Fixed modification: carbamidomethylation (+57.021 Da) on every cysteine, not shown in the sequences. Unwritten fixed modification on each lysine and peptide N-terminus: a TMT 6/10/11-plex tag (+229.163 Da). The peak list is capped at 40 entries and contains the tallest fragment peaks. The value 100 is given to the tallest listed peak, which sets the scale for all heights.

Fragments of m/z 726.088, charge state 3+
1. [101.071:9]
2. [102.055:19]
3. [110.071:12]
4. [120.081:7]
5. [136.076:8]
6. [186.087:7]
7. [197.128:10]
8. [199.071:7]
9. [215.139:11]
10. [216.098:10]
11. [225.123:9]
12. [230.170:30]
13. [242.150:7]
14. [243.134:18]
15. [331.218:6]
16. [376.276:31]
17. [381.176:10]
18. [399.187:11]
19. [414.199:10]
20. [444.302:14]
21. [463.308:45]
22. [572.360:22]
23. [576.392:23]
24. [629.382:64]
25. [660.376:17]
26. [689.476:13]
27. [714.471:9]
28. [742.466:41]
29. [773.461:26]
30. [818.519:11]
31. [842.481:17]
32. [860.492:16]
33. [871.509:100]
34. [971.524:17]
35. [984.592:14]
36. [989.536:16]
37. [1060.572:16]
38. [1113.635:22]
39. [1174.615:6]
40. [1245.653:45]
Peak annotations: y1 +K 376.276, y2 +S 463.308, y3 +L 576.392, y4 +L 689.476, y5 +E 818.519, b2 +IT 444.302, b4 +SE 660.376, b5 +L 773.461, b6 +S 860.492, b7 +E 989.536, b8 +A 1060.572, b9 +N 1174.615, b10 +A 1245.653, b6-H2O 842.481, b7-H2O 971.524, Imm-E 102.055, whole tag 230.170
Leading candidate: ITSELSEANALELLSK - very strong, 99%
Modified residues: only the fixed ones; Calculated monoisotopic mass: 2175.2404 Da; Matched intensity: 46%; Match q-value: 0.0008; From protein: Telomere-associated protein RIF1 (RIF1, Q5UIP0); Species: Homo sapiens; Measured neutral mass: 2175.242 Da; Order taken from the database: I1-T2, S3-E4

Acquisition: The sample derives from Homo sapiens. The sample: material: esophageal biopsy; multiplexed: Barrett's esophagus, paired adjacent normal and non-Barrett's control biopsies. The proteins had been digested by trypsin. Acquisition instrument: Q Exactive HF-X. Peaks come from MaxQuant's processed lists, in which most multiply charged fragments are given as 1+.